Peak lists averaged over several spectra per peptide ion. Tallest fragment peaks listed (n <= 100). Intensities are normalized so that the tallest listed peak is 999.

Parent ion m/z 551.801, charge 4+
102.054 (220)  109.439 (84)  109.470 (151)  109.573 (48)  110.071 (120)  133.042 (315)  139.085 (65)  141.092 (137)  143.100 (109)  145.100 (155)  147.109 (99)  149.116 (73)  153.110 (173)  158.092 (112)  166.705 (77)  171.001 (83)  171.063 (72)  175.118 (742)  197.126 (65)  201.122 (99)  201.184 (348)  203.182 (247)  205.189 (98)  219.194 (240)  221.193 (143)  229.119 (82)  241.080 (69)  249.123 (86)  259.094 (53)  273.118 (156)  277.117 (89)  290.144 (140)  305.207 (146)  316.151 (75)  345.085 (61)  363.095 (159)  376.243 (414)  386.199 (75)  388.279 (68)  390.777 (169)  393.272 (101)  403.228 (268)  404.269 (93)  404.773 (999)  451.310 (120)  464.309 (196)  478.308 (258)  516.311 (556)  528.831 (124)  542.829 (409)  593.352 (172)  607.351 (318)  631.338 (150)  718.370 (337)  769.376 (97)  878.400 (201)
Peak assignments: y1 +R = 175.118; y2 +D = 290.144; y3 +L = 403.228; y4 +L = 516.311; y5 +D = 631.338; y6 +S = 718.370; y7 +C[Carbamidomethyl] = 878.400; b1 +[iTRAQ8plex]-A = 376.243; b2²⁺ +K[iTRAQ8plex] = 404.773; b3²⁺ +F = 478.308; b4²⁺ +E = 542.829; b5²⁺ +E = 607.351; y1-NH3 = 158.092; y2-NH3 = 273.118; y3-NH3 = 386.199; internal DL-CO = 201.122; internal DL = 229.119; internal EE-H2O = 241.080; internal FE-CO = 249.123; internal EE = 259.094; internal FE = 277.117; internal SDL = 316.151; internal C[Carbamidomethyl]SD-H2O = 345.085; internal C[Carbamidomethyl]SD = 363.095; E immonium = 102.054; C(cam) immonium = 133.042; tag ion = 305.207
Best candidate: [iTRAQ8plex]-AK[iTRAQ8plex]FEELC[Carbamidomethyl]SDLLDR
Match confidence: 0.99
Not ruled out: none
Elemental formula: C82[13C]14H158N24[15N]2O30S
Explained intensity: 64%
Protein match: Heat shock 70 kDa protein 6, chloroplastic (HSP70-6, Q9STW6)
Order not fixed by the main ion series: none

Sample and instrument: Organism: Arabidopsis thaliana. Peptides were fragmented with HCD.